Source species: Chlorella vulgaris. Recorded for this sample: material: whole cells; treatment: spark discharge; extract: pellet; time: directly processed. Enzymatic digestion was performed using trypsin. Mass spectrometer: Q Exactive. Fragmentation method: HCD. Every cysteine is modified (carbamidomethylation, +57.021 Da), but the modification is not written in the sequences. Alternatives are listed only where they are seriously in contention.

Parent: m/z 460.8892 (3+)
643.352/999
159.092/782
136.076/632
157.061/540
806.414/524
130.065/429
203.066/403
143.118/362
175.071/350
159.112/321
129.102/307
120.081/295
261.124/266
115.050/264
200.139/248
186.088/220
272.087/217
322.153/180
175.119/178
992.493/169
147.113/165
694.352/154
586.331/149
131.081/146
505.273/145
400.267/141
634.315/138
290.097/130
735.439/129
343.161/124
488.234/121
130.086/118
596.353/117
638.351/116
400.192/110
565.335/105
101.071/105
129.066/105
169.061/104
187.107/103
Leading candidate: SDSVWYGADRPK - 99%
Modified residues: none
Chemical formula: C61H89N17O20
Calculated mass: 1379.6470 Da
Precursor error: -0.9 ppm
Explained intensity: 58%
Measured neutral mass: 1379.646 Da
Peaks accounted for:
643.352/999 <y(6)>
159.092/782 <imm W>
136.076/632 <imm Y>
157.061/540 <unassigned>
806.414/524 <y(7)>
130.065/429 <unassigned>
203.066/403 <b(2)>
143.118/362 <unassigned>
175.071/350 <a(2)>
159.112/321 <internal-SV-CO>
129.102/307 <y(1)-H2O>
120.081/295 <unassigned>
261.124/266 <unassigned>
115.050/264 <unassigned>
200.139/248 <unassigned>
186.088/220 <unassigned>
272.087/217 <b(3)-H2O>
322.153/180 <unassigned>
175.119/178 <unassigned>
992.493/169 <y(8)>
147.113/165 <y(1)>
694.352/154 <unassigned>
586.331/149 <y(5)>
131.081/146 <unassigned>
505.273/145 <unassigned>
400.267/141 <y(3)>
634.315/138 <unassigned>
290.097/130 <b(3)>
735.439/129 <unassigned>
343.161/124 <unassigned>
488.234/121 <y(8)-NH3²⁺>
130.086/118 <y(1)-NH3>
596.353/117 <unassigned>
638.351/116 <unassigned>
400.192/110 <internal-GADR>
565.335/105 <unassigned>
101.071/105 <internal-GA-CO>
129.066/105 <internal-GA>
169.061/104 <unassigned>
187.107/103 <internal-SV>